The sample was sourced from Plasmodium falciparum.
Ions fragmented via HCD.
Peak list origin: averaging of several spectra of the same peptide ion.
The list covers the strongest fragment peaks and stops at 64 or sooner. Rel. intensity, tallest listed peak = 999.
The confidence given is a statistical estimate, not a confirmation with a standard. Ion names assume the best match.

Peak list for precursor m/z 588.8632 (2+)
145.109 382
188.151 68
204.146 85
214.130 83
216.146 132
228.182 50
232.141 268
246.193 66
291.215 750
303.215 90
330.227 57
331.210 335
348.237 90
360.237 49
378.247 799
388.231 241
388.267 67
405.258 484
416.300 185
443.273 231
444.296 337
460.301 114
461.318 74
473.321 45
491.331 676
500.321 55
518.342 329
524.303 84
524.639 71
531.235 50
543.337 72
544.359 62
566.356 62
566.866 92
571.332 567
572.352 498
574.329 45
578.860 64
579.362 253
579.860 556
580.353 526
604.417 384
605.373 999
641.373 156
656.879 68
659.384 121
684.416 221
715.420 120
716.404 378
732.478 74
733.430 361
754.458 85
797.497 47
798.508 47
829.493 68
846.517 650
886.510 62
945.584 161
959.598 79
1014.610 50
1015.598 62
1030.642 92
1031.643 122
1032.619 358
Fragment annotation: 291.22 (y1), 405.26 (y2), 518.34 (y3), 605.37 (y4), 733.43 (y5), 846.52 (y6), 945.58 (y7), 232.14 (b1), 331.21 (b2), 444.30 (b3), 572.35 (b4), 659.38 (b5), 886.51 (b7), 388.23 (y2-NH3), 715.42 (y5-H2O), 716.40 (y5-NH3), 829.49 (y6-NH3), 641.37 (b5-H2O), 754.46 (b6-H2O), 204.15 (a1), 303.22 (a2), 416.30 (a3), 544.36 (a4), 579.86 (precursor-H2O++), 580.35 (precursor-NH3++), 145.11 (whole tag)
Best hit: (+144.10)-SVLQSLNK(+144.10)
Posterior probability: 99%
Mods: an iTRAQ 4-plex tag on the N-terminus and an iTRAQ 4-plex tag on K8
Theoretical neutral mass: 1175.7118 Da
Explained intensity: 60%
Residues whose order the peaks leave open: none